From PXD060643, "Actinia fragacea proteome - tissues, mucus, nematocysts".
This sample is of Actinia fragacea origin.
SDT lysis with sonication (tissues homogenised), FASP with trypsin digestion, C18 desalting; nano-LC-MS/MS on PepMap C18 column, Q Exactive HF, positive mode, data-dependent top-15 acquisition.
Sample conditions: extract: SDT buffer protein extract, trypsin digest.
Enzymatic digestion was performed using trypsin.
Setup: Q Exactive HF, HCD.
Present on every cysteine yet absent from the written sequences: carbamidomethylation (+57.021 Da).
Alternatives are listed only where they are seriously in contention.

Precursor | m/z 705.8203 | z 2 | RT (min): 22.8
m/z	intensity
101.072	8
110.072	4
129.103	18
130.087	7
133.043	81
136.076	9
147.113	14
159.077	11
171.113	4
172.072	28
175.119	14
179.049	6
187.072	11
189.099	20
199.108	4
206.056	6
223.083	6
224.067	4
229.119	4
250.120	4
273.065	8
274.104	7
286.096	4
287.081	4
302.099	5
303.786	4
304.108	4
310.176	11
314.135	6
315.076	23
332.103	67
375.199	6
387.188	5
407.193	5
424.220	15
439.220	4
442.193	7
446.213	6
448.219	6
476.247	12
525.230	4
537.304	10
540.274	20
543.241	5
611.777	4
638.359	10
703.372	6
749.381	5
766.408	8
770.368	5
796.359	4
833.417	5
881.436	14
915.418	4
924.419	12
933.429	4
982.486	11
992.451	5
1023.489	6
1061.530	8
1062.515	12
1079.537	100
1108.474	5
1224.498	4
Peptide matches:
* NGCPTDQTLNYK (0.99)
Monoisotopic mass: 1409.6245 Da | Error: +1.1 ppm | Explained intensity: 69% | Backbone bonds with an ion: 9 of 11 | Cleavage: one end was not made by the enzyme | Order not fixed by the main ion series: N1-G2, Q7-T8
Interpreted peaks: 101.07 = immonium Q; 129.10 = y1-H2O; 130.09 = y1-NH3; 133.04 = immonium C(cam); 136.08 = immonium Y; 147.11 = y1; 171.11 = PT-CO internal; 172.07 = b2; 199.11 = PT internal; 304.11 = a3; 310.18 = y2; 314.14 = PTD internal; 315.08 = b3-NH3; 332.10 = b3; 375.20 = y6-NH3++; 407.19 = y3-NH3; 424.22 = y3; 442.19 = PTDQ internal; 537.30 = y4; 540.27 = y9++; 543.24 = PTDQT internal; 611.78 = y10-NH3++; 749.38 = y6-NH3; 766.41 = y6; 881.44 = y7; 982.49 = y8; 1061.53 = y9-H2O; 1062.52 = y9-NH3; 1079.54 = y9